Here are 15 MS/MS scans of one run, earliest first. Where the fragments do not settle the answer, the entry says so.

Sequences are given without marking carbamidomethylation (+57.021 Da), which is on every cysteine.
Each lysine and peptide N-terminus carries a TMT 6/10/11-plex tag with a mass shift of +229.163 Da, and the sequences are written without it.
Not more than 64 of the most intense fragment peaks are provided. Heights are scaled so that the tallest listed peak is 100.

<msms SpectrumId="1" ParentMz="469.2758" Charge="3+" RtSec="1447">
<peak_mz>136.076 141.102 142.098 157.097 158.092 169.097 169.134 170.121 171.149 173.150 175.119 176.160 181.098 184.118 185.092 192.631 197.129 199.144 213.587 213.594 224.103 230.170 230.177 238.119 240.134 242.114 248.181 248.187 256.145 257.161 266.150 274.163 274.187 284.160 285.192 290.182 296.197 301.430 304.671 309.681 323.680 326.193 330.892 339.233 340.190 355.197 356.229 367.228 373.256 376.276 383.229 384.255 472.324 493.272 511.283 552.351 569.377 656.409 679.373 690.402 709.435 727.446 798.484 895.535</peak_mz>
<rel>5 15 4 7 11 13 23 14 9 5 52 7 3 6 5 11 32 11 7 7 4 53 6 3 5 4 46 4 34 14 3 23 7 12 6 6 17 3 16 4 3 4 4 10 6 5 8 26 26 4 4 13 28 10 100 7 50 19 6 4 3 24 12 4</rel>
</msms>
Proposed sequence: none found

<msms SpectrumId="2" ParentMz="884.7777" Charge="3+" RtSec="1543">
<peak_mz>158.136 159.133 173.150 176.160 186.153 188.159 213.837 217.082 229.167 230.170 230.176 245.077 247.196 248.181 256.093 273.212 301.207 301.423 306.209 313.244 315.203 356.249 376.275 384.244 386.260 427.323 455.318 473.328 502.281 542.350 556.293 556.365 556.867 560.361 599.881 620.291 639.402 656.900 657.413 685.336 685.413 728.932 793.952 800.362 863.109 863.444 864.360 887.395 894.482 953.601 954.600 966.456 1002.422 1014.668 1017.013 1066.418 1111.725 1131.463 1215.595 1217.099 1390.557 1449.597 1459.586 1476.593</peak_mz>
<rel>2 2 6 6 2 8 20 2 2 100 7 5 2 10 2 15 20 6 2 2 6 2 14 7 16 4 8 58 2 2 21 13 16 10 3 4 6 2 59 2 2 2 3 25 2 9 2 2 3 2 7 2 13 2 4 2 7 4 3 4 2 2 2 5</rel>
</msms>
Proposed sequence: AM[+15.9949]GDEDSDESGGGSPKPSPK isolated at M+1 [high]
Peaks accounted for:
m/z 230.170: tag ion
m/z 657.413: y4
m/z 473.328: y2
m/z 800.362: b6-CH4SO
m/z 556.293: b4-CH4SO
m/z 301.207: b1
m/z 556.867: y6^2 iso1
m/z 273.212: a1
m/z 376.275: y1
m/z 556.365: y6^2
m/z 1002.422: b8-CH4SO
m/z 560.361: y3
m/z 863.444: p-CH4SO^3 iso1
m/z 455.318: y2-H2O
m/z 1111.725: y6
m/z 384.244: b2-CH4SO
m/z 639.402: y4-H2O
m/z 1476.593: b14-CH4SO
m/z 620.291: b4
m/z 1131.463: b9-CH4SO
m/z 599.881: y7^2
m/z 894.482: y14^2
m/z 542.350: y3-H2O
m/z 887.395: b7-CH4SO
m/z 685.413: y10^2
m/z 863.109: p-CH4SO^3
m/z 864.360: b6
m/z 656.900: y9^2
m/z 685.336: b5-CH4SO
m/z 728.932: y11^2
m/z 1066.418: b8
m/z 1014.668: y5

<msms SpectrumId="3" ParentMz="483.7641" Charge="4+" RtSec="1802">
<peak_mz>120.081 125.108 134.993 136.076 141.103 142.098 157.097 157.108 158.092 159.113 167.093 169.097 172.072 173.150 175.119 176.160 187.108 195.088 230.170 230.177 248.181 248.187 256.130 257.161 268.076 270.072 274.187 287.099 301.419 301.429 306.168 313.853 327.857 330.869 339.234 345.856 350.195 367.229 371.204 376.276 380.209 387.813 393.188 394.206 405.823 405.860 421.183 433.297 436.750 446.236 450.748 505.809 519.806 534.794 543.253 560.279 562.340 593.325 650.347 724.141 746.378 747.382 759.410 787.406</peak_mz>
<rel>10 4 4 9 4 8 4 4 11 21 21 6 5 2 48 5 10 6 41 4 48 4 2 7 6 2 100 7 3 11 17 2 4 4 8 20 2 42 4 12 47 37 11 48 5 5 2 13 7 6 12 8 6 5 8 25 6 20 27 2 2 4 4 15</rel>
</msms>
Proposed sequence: HPEGHIVSVSVNGDVR isolated at M+1 [high]
Peaks accounted for:
m/z 274.187: y2
m/z 394.206: b5^2
m/z 175.119: y1
m/z 367.229: b1
m/z 230.170: tag ion
m/z 650.347: b4
m/z 560.279: y5
m/z 167.093: internal-GH-CO
m/z 159.113: internal-VS-CO
m/z 593.325: b3
m/z 787.406: b5
m/z 450.748: b6^2
m/z 158.092: y1-NH3
m/z 187.108: internal-VS
m/z 339.234: a1
m/z 543.253: y5-NH3
m/z 287.099: internal-NGD
m/z 257.161: y2-NH3
m/z 446.236: y4
m/z 169.097: internal-VS-H2O
m/z 195.088: internal-GH
m/z 534.794: b8-H2O^2
m/z 172.072: internal-NG
m/z 157.108: y1-H2O
m/z 371.204: y3-H2O
m/z 747.382: y7 iso1
m/z 759.410: a5
m/z 746.378: y7
m/z 421.183: internal-PEGH

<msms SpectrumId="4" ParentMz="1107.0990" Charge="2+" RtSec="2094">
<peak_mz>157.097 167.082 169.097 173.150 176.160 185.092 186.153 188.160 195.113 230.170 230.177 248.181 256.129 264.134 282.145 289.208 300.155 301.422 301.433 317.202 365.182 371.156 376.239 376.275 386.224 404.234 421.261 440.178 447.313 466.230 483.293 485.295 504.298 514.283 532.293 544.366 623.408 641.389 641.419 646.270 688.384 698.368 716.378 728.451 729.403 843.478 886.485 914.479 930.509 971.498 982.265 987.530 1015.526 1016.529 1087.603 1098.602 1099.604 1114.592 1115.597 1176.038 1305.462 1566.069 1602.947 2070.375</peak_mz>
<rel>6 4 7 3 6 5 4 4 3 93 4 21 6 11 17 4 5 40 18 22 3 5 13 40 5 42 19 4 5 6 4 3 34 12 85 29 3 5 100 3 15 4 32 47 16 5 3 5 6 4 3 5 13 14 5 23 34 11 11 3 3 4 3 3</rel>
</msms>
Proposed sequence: SSQPSPTTVPASDSPPAK isolated at M+1 [high]
Peaks accounted for:
m/z 641.419: y4
m/z 230.170: tag ion
m/z 532.293: b3
m/z 728.451: y5
m/z 404.234: b2
m/z 376.275: y1
m/z 504.298: a3
m/z 1099.604: y9 iso1
m/z 716.378: b5
m/z 544.366: y3
m/z 1098.602: y9
m/z 317.202: b1
m/z 282.145: internal-PSP
m/z 688.384: a5
m/z 1016.529: b8 iso1
m/z 376.239: a2
m/z 1015.526: b8
m/z 514.283: b3-H2O
m/z 264.134: internal-PSP-H2O
m/z 1115.597: b9 iso1
m/z 1114.592: b9
m/z 169.097: internal-PA
m/z 256.129: internal-PAS
m/z 930.509: y7
m/z 157.097: internal-PS-CO
m/z 987.530: a8
m/z 447.313: y2
m/z 185.092: internal-PS
m/z 371.156: internal-PASD
m/z 300.155: internal-PTT
m/z 386.224: b2-H2O
m/z 914.479: b7
m/z 843.478: y6
m/z 289.208: a1
m/z 698.368: b5-H2O
m/z 167.082: internal-PS-H2O
m/z 623.408: y4-H2O
m/z 886.485: a7
m/z 195.113: internal-PP

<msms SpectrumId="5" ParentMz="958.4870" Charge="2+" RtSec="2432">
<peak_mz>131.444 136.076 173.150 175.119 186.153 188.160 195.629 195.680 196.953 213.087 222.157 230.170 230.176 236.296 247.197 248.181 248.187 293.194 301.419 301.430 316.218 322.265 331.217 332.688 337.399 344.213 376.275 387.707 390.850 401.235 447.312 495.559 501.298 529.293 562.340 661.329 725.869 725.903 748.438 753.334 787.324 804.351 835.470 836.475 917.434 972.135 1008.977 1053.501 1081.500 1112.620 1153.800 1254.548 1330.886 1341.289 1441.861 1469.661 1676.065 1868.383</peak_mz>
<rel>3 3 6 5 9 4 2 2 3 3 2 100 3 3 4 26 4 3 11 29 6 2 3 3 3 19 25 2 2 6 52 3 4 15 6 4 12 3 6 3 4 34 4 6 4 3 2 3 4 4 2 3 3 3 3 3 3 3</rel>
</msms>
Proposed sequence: NGQCDLYSSVDAK isolated at M+1 [high]
Peaks accounted for:
m/z 230.170: tag ion
m/z 447.312: y2
m/z 804.351: b5
m/z 376.275: y1
m/z 344.213: b1
m/z 529.293: b3
m/z 401.235: b2
m/z 316.218: a1
m/z 836.475: y6 iso1
m/z 748.438: y5
m/z 562.340: y3
m/z 917.434: b6
m/z 835.470: y6
m/z 501.298: a3
m/z 787.324: b5-NH3
m/z 136.076: immonium Y

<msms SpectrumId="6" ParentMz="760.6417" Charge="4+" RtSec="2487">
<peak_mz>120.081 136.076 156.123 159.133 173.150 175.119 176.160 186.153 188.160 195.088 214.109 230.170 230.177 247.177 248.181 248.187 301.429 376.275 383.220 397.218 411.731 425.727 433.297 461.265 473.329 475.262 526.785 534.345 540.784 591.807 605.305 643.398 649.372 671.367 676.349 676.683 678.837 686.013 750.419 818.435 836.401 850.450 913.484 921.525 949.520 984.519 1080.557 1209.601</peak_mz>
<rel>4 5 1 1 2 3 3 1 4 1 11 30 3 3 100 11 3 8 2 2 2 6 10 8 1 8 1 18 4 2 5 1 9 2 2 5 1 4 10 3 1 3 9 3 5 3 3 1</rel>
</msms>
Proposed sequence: TKSCSGVMEFSTSGHAYTDTGK isolated at M+1 [fairly high]
Peaks accounted for:
m/z 230.170: tag ion
m/z 534.345: y3
m/z 750.419: y5
m/z 433.297: y2
m/z 649.372: y4
m/z 913.484: y6
m/z 376.275: y1
m/z 136.076: immonium Y
m/z 120.081: immonium F
m/z 984.519: y7

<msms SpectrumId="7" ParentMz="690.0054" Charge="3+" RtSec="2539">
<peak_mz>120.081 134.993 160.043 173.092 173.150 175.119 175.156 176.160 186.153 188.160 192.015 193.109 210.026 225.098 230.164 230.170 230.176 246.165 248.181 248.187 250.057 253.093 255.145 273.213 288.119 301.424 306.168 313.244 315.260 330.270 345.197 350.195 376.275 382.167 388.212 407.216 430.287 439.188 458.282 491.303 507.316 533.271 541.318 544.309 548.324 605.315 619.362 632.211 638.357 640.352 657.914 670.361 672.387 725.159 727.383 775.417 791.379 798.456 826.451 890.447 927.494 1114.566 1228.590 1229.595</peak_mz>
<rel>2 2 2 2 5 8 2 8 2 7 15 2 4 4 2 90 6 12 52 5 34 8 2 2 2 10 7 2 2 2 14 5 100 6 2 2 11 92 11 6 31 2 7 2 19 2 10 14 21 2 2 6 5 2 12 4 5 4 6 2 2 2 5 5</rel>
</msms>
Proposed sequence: DIM[+15.9949]EGVTADDHMMK isolated at M+1 [high]
Peaks accounted for:
m/z 376.275: y1
m/z 230.170: tag ion
m/z 507.316: y2
m/z 638.357: y3
m/z 345.197: b1
m/z 727.383: b5-CH4SO
m/z 458.282: b2
m/z 430.287: a2
m/z 541.318: b3-CH4SO
m/z 670.361: b4-CH4SO
m/z 826.451: b6-CH4SO
m/z 1229.595: b10-CH4SO iso1
m/z 791.379: b5
m/z 1228.590: b10-CH4SO
m/z 775.417: y4
m/z 605.315: b3
m/z 890.447: b6
m/z 288.119: internal-TAD
m/z 388.212: y4^2
m/z 927.494: b7-CH4SO

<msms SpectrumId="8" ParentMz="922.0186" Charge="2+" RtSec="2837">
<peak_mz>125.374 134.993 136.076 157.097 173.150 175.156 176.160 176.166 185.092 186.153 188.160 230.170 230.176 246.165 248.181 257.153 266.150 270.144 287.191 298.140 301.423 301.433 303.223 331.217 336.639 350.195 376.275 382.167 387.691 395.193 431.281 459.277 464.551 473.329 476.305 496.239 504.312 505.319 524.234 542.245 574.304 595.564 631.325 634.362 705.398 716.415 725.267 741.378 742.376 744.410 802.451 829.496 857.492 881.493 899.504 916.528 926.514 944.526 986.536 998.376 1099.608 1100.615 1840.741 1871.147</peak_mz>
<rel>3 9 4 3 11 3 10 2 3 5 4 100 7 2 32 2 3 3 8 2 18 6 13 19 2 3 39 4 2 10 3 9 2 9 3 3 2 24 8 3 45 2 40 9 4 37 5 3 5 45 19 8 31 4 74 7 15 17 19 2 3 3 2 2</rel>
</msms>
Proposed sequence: TQN[+0.9840]GLLSPPAEEK [high]
Peaks accounted for:
m/z 230.170: tag ion
m/z 899.504: y6
m/z 744.410: b5
m/z 574.304: b3
m/z 631.325: b4
m/z 376.275: y1
m/z 716.415: a5
m/z 857.492: b6
m/z 505.319: y2
m/z 331.217: b1
m/z 802.451: y5
m/z 986.536: y7
m/z 944.526: b7
m/z 926.514: b7-H2O
m/z 303.223: a1
m/z 395.193: internal-PPAE
m/z 459.277: b2
m/z 634.362: y3
m/z 829.496: a6
m/z 524.234: internal-PPAEE
m/z 916.528: a7
m/z 881.493: y6-H2O
m/z 705.398: y4
m/z 431.281: a2
m/z 266.150: internal-PPA
m/z 157.097: internal-SP-CO
m/z 185.092: internal-SP
m/z 298.140: internal-PAE

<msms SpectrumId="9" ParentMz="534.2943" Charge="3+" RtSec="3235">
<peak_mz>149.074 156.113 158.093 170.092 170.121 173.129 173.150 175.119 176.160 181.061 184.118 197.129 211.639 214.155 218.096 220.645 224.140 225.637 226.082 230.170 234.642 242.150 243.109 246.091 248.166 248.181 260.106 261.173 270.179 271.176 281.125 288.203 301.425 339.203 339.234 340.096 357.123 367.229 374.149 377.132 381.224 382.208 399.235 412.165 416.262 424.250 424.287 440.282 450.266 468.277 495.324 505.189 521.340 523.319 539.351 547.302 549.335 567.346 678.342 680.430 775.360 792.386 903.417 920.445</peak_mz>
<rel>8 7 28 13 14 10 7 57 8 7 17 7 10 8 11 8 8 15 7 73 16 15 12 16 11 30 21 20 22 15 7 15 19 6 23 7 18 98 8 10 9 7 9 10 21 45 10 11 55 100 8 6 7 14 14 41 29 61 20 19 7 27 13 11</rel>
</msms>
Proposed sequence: HTVLQNMMQLR isolated at M+1 [high]
Peaks accounted for:
m/z 468.277: b2
m/z 367.229: b1
m/z 230.170: tag ion
m/z 567.346: b3
m/z 175.119: y1
m/z 450.266: b2-H2O
m/z 547.302: y4
m/z 549.335: b3-H2O
m/z 158.093: y1-NH3
m/z 792.386: y6
m/z 339.234: a1
m/z 416.262: y3
m/z 260.106: internal-MQ
m/z 678.342: y5
m/z 680.430: b4
m/z 184.118: b1^2
m/z 246.091: internal-NM
m/z 234.642: b2^2
m/z 225.637: b2-H2O^2
m/z 288.203: y2
m/z 242.150: internal-LQ
m/z 271.176: y2-NH3
m/z 539.351: a3
m/z 903.417: y7-NH3
m/z 243.109: internal-QN
m/z 218.096: internal-NM-CO
m/z 440.282: a2
m/z 920.445: y7
m/z 377.132: internal-NMM
m/z 399.235: y3-NH3
m/z 374.149: internal-QNM
m/z 214.155: internal-LQ-CO
m/z 775.360: y6-NH3
m/z 505.189: internal-QNMM

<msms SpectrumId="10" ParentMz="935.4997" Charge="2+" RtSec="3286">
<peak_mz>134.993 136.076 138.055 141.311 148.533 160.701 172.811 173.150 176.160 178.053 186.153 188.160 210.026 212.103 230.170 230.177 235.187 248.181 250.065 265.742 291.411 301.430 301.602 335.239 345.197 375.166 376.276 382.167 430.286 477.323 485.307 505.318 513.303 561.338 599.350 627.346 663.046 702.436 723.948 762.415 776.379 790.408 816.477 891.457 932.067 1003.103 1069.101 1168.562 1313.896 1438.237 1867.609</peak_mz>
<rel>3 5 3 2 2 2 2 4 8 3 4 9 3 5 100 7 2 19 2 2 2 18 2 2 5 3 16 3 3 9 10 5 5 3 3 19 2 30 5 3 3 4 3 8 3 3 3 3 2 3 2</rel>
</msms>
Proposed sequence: PWNYTYNPQTK [high]
Peaks accounted for:
m/z 230.170: tag ion
m/z 702.436: y4
m/z 627.346: b3
m/z 376.276: y1
m/z 485.307: a2
m/z 477.323: y2
m/z 891.457: b5
m/z 136.076: immonium Y
m/z 513.303: b2
m/z 790.408: b4
m/z 1168.562: b7
m/z 375.166: internal-YNP
m/z 599.350: a3
m/z 816.477: y5
m/z 762.415: a4

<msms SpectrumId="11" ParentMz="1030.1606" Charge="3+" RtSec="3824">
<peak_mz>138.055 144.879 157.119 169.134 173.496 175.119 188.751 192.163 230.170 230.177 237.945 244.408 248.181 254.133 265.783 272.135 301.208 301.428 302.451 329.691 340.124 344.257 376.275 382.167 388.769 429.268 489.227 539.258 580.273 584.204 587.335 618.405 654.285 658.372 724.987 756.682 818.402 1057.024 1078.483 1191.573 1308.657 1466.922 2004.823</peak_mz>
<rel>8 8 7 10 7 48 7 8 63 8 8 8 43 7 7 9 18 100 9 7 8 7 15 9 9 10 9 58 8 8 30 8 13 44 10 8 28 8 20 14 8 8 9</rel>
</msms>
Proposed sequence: AQSAACMEISLPVTTEETREN[+0.9840]SYNR isolated at M+1 [fairly high]
Peaks accounted for:
m/z 230.170: tag ion
m/z 539.258: y4
m/z 175.119: y1
m/z 658.372: b5
m/z 587.335: b4
m/z 818.402: b6
m/z 1078.483: b8
m/z 301.208: b1
m/z 1191.573: b9
m/z 654.285: y5
m/z 429.268: b2
m/z 272.135: y2-NH3

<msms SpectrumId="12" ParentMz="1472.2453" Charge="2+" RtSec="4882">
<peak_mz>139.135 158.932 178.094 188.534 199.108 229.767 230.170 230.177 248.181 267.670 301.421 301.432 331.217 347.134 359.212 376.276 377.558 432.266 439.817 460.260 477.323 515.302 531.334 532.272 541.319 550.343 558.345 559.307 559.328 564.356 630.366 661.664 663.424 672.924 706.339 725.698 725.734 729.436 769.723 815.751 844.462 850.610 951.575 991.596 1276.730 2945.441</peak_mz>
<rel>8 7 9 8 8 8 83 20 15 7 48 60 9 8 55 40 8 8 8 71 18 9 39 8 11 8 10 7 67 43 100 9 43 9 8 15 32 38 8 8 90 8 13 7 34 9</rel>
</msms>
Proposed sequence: ETVAVDPTAMDTDCGSLSTVVSTK isolated at M+1 [fairly high]
Peaks accounted for:
m/z 630.366: b4
m/z 844.462: b6
m/z 230.170: tag ion
m/z 460.260: b2
m/z 559.328: b3
m/z 359.212: b1
m/z 663.424: y4
m/z 564.356: y3
m/z 376.276: y1
m/z 531.334: a3
m/z 729.436: b5
m/z 477.323: y2
m/z 541.319: b3-H2O
m/z 331.217: a1
m/z 432.266: a2
m/z 199.108: internal-PT

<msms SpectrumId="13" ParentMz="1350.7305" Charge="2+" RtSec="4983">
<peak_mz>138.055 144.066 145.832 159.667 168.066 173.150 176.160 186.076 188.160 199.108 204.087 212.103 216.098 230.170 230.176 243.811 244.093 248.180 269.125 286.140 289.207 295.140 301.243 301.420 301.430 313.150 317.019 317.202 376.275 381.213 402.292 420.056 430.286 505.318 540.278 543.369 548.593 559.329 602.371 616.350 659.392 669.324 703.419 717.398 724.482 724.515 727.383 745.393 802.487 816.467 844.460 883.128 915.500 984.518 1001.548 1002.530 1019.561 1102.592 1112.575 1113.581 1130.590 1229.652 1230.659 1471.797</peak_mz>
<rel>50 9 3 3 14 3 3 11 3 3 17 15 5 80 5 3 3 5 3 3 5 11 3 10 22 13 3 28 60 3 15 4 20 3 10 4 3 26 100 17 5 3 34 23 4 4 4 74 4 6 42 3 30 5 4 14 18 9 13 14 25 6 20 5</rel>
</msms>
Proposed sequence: SLEGEVASQVPNTLNEVTPEK isolated at M+1 [very low]; SLEGEVASQVPN[+0.9840]TLNEVTPEK [very low]; SLEGEVASQVPNTLN[+0.9840]EVTPEK [very low]
The extra dalton could be deamidation or an isotope peak.
Peaks accounted for, taking the likeliest candidate:
m/z 602.371: y3
m/z 230.170: tag ion
m/z 745.393: b5
m/z 376.275: y1
m/z 844.460: b6
m/z 703.419: y4
m/z 915.500: b7
m/z 317.202: b1
m/z 559.329: b3
m/z 1130.590: b9
m/z 717.398: a5
m/z 1230.659: b10 iso1
m/z 430.286: b2
m/z 616.350: b4
m/z 212.103: internal-PN
m/z 402.292: a2
m/z 1113.581: b9-H2O iso1
m/z 1002.530: b8
m/z 1112.575: b9-H2O
m/z 313.150: internal-PNT
m/z 295.140: internal-PNT-H2O
m/z 540.278: internal-PNTLN
m/z 1102.592: a9
m/z 816.467: a6
m/z 1229.652: b10
m/z 984.518: b8-H2O
m/z 216.098: internal-SQ
m/z 289.207: a1
m/z 802.487: y5
m/z 727.383: b5-H2O
m/z 669.324: internal-PNTLNE
m/z 244.093: internal-NE
m/z 505.318: y2
m/z 199.108: internal-TP
m/z 286.140: internal-GEV

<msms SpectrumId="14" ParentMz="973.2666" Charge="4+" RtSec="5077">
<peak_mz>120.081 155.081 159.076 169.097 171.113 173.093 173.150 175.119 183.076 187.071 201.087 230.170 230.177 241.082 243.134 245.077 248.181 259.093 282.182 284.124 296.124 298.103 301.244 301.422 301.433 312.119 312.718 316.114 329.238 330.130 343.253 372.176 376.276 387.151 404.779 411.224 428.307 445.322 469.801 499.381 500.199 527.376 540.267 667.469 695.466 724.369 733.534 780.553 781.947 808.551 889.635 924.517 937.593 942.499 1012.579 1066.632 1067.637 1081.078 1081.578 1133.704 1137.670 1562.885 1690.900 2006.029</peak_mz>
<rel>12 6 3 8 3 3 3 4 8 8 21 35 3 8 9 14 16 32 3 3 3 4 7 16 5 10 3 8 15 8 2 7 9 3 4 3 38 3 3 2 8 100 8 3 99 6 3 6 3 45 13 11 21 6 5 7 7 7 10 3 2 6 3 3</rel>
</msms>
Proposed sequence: VVVPAIEEAEADEFPTDGEVTAQEEDRKK isolated at M+1 [high]
Peaks accounted for:
m/z 527.376: b3
m/z 695.466: b5
m/z 808.551: b6
m/z 428.307: b2
m/z 230.170: tag ion
m/z 259.093: internal-EE
m/z 937.593: b7
m/z 201.087: internal-EA
m/z 329.238: b1
m/z 245.077: internal-DE
m/z 889.635: y3
m/z 120.081: immonium F
m/z 924.517: y12^2
m/z 312.119: internal-EEA-H2O
m/z 1081.578: y15^2 iso1
m/z 243.134: internal-IE
m/z 376.276: y1
m/z 169.097: internal-PA
m/z 183.076: internal-EA-H2O
m/z 316.114: internal-EAD
m/z 330.130: internal-EEA
m/z 241.082: internal-EE-H2O
m/z 540.267: internal-PAIEE
m/z 500.199: internal-PTDGE
m/z 187.071: internal-AD
m/z 1067.637: b8 iso1
m/z 372.176: internal-IEE
m/z 301.244: a1
m/z 1081.078: y15^2
m/z 1066.632: b8
m/z 155.081: internal-TA-H2O
m/z 1562.885: y9
m/z 780.553: a6
m/z 298.103: internal-EAD-H2O
m/z 411.224: internal-PAIE
m/z 733.534: y2
m/z 1133.704: y5
m/z 387.151: internal-QEE
m/z 445.322: y3^2
m/z 781.947: y9^2
m/z 159.076: internal-AD-CO
m/z 667.469: a5
m/z 282.182: internal-PAI
m/z 173.093: internal-TA
m/z 499.381: a3
m/z 1137.670: b9

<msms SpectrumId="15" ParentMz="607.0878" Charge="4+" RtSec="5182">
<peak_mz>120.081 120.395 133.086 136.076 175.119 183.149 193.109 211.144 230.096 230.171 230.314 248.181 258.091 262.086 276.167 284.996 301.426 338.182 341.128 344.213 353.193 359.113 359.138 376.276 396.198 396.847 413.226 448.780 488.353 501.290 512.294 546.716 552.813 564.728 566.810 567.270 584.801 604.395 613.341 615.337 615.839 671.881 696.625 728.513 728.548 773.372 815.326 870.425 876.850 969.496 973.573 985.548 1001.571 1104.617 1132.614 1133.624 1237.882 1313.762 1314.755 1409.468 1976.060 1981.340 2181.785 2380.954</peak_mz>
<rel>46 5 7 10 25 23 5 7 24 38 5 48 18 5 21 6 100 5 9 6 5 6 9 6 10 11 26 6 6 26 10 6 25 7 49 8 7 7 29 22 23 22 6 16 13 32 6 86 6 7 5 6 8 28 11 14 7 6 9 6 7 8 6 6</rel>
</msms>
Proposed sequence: NRPSLFGMPLIVPCTVHTR isolated at M+1 [high]
Peaks accounted for:
m/z 870.425: y7
m/z 566.810: b8^2
m/z 120.081: immonium F
m/z 230.171: tag ion
m/z 773.372: y6
m/z 613.341: y5
m/z 1104.617: a8
m/z 501.290: b7^2
m/z 413.226: y3
m/z 175.119: y1
m/z 230.096: internal-PC-CO
m/z 615.839: b9^2 iso1
m/z 183.149: internal-PL-CO
m/z 671.881: b10^2
m/z 615.337: b9^2
m/z 276.167: y2
m/z 258.091: internal-PC
m/z 1133.624: b8 iso1
m/z 1132.614: b8
m/z 396.198: y3-NH3
m/z 512.294: y4
m/z 341.128: internal-PCT-H2O
m/z 359.138: internal-PCT
m/z 1001.571: b7
m/z 211.144: internal-PL
m/z 969.496: y8
m/z 344.213: b1
m/z 262.086: internal-CT
m/z 973.573: a7
m/z 338.182: internal-TVH

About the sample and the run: Species sampled: Mus musculus. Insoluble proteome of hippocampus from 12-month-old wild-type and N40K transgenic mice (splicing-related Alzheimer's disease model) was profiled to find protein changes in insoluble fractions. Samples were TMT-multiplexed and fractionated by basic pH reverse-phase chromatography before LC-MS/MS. The sample: run type: fraction series; material: hippocampus; time: 12 months of age; extract: RIPA-insoluble fraction (8 M urea, 2% SDS); tmt mix: wild type and N40K transgenic; fraction: 33. The protein sample was treated with trypsin for digestion. The spectra come from Q Exactive HF, and fragmentation was by HCD.